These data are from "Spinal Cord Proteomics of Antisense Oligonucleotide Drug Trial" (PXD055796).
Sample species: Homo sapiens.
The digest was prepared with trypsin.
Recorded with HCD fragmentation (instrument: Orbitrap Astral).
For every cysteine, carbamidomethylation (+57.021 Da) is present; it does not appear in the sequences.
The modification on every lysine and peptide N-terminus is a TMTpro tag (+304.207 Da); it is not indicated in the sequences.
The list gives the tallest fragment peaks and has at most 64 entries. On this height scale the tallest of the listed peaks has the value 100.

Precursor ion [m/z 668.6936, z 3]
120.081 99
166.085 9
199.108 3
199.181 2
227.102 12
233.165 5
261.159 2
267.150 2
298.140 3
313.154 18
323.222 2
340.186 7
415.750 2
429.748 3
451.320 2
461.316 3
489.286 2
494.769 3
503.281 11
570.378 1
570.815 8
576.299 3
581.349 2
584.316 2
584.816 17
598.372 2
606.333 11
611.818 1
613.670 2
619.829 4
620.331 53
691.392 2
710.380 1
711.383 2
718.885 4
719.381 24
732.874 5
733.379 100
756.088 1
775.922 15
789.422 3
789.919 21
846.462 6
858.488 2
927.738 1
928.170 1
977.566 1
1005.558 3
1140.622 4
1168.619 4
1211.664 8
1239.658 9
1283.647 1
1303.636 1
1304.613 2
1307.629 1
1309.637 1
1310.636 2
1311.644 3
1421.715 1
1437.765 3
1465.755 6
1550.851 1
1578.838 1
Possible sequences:
1. RHPYFYAPELLFF [almost certain]
Calculated mass: 2003.0630 Da
Explained intensity: 79%
Protein match: Albumin (ALB, P02768)
Residues: 169-181
Organism: Homo sapiens
Measured neutral mass: 2003.059 Da
Residues the ladder does not order: P8-E9
Fragment assignments: 120.081 immonium F | 166.085 y1 | 199.108 internal PE-CO | 227.102 internal PE | 233.165 internal LF-CO | 261.159 internal LF | 298.140 internal APE | 313.154 y2 | 340.186 internal PEL | 429.748 b4++ | 461.316 b1 | 494.769 b5-NH3++ | 503.281 b5++ | 570.378 a2 | 576.299 b6-NH3++ | 581.349 b2-NH3 | 584.816 b6++ | 598.372 b2 | 611.818 b7-NH3++ | 620.331 b7++ | 733.379 b9++ | 789.919 b10++ | 846.462 b11++ | 858.488 b4 | 977.566 a5 | 1005.558 b5 | 1140.622 a6 | 1168.619 b6 | 1211.664 a7 | 1239.658 b7 | 1309.637 y10 | 1437.765 a9 | 1465.755 b9 | 1578.838 b10